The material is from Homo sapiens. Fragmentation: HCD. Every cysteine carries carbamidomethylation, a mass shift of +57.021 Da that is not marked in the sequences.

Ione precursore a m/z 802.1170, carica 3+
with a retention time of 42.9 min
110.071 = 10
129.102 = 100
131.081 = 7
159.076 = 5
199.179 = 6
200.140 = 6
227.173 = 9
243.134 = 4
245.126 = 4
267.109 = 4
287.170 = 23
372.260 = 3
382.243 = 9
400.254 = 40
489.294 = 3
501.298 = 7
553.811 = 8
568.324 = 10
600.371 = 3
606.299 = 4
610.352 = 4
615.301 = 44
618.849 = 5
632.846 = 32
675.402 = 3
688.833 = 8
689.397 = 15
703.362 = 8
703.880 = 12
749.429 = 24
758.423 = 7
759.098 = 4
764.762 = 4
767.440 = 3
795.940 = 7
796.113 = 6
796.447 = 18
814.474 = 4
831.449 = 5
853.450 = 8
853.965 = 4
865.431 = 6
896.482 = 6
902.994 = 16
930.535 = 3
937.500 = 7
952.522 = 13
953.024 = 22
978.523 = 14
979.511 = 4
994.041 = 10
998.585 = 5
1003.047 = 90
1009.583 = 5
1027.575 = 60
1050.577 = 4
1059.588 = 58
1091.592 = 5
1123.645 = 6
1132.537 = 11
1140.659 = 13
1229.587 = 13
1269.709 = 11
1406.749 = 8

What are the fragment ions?
110.071 -> immonium H; 131.081 -> a_2; 159.076 -> b_2; 200.140 -> internal AK; 243.134 -> y_2-H2O; 267.109 -> internal HE; 287.170 -> b_3; 372.260 -> a_4; 382.243 -> b_4-H2O; 400.254 -> b_4; 501.298 -> b_5; 568.324 -> b_11++; 600.371 -> b_6; 632.846 -> b_12++; 689.397 -> b_13++; 703.362 -> y_7; 703.880 -> y_13++; 749.429 -> y_21+++; 795.940 -> y_15++; 796.113 -> prec-H2O+++; 796.447 -> prec-NH3+++; 814.474 -> b_8; 831.449 -> y_8; 853.450 -> y_16++; 902.994 -> y_17++; 930.535 -> y_9; 952.522 -> y_18++; 953.024 -> y_18++ iso1; 994.041 -> y_19-H2O++; 998.585 -> b_10; 1003.047 -> y_19++; 1009.583 -> y_10-H2O; 1027.575 -> y_10; 1050.577 -> y_20-H2O++; 1059.588 -> y_20++; 1123.645 -> y_21++; 1140.659 -> y_11; 1269.709 -> y_12; 1406.749 -> y_13

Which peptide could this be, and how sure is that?
SAKITVVDALHEIPVKKGEGAEL (high, 99%)